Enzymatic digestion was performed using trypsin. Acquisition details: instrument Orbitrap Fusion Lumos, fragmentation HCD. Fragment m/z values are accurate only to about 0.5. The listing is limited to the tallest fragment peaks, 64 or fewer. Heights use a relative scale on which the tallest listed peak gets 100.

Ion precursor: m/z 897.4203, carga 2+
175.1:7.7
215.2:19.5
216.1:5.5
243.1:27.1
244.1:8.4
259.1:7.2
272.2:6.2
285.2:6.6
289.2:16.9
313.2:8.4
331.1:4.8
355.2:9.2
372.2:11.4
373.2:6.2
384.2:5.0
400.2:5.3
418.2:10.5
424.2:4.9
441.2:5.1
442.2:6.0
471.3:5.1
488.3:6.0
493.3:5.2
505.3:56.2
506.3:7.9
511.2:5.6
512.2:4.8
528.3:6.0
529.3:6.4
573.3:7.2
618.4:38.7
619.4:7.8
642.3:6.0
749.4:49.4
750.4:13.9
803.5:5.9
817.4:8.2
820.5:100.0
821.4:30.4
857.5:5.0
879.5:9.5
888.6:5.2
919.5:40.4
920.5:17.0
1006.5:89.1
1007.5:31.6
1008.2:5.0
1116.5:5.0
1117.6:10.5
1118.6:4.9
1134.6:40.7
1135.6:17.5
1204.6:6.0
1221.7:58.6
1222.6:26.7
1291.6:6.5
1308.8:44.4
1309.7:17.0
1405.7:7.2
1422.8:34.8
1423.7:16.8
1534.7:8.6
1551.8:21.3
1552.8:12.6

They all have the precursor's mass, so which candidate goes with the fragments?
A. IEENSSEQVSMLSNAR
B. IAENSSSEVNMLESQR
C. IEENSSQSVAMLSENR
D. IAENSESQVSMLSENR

C; IEENSSQSVAMLSENR.

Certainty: 99%
Peak identities: y7 820.5 | y9 1006.5 | y11 1221.7 | y4 505.3 | y6 749.4 | y12 1308.8 | y10 1134.6 | y8 919.5 | y5 618.4 | y13 1422.8 | y9 isotope 1007.5 | y7 isotope 821.4 | b2 243.1 | y11 isotope 1222.6 | y14 1551.8 | a2 215.2 | y10 isotope 1135.6 | y8 isotope 920.5 | y12 isotope 1309.7 | y2 289.2 | y13 isotope 1423.7 | y6 isotope 750.4 | y14 isotope 1552.8 | b3 372.2 | y10-NH3 1117.6 | y3 418.2 | b3-NH3 355.2 | y14-NH3 1534.7 | y4 isotope 506.3 | y5 isotope 619.4 | y1 175.1 | b5 573.3 | y13-NH3 1405.7 | y12-NH3 1291.6 | y2-NH3 272.2 | b6-H2O 642.3 | y11-NH3 1204.6 | y4-NH3 488.3 | y7-NH3 803.5 | y3-H2O 400.2 | prec-H2O++ 888.6 | b8-H2O 857.5 | y10-H2O 1116.5 | y10-NH3 isotope 1118.6